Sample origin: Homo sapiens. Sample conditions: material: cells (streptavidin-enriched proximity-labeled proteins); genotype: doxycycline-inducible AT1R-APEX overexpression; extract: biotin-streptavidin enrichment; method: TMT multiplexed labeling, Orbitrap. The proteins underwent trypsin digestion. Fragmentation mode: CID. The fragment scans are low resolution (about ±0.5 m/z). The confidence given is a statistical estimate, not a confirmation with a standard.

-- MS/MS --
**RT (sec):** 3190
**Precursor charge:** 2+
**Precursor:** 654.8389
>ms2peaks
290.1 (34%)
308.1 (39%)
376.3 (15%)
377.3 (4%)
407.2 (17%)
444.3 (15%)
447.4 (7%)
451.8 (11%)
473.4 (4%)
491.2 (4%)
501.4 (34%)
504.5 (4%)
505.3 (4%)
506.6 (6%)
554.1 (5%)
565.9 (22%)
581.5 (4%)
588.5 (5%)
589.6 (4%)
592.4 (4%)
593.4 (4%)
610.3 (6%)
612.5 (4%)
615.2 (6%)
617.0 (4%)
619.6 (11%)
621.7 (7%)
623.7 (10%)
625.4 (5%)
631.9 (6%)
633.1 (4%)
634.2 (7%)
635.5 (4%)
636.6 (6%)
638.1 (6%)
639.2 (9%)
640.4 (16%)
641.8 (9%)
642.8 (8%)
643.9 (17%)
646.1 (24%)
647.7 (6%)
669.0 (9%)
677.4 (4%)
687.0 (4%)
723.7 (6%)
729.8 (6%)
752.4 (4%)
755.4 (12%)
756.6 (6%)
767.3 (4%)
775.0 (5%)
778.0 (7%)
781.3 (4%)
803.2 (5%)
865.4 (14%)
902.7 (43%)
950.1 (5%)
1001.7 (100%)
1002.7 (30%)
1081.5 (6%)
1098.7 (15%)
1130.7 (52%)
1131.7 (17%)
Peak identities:
308.1: y2+
407.2: y3+
865.4: y7+
444.3: b2+
640.4: b4+
755.4: b5+
902.7: b6+
1001.7: b7+
1130.7: b8+
290.1: y2-H2O+
646.1: p-H2O++
756.6: b5+ isotope
1002.7: b7+ isotope
1131.7: b8+ isotope
ID: [TMT6plex]-TLPVDFVEC[Carbamidomethyl] - very high
Modifications: a TMT 6/10/11-plex tag on the N-terminus and carbamidomethylation on C9 | Elemental formula: C56[13C]4H94N11[15N]O18S | Mass error: -0.1 ppm | Intensity explained: 54% | Bonds covered: 6 of 8 | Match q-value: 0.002 | Precursor neutral mass: 1307.663 Da | Termini: one end was not made by the enzyme | Order not shown by the fragments: T1-L2, P3-V4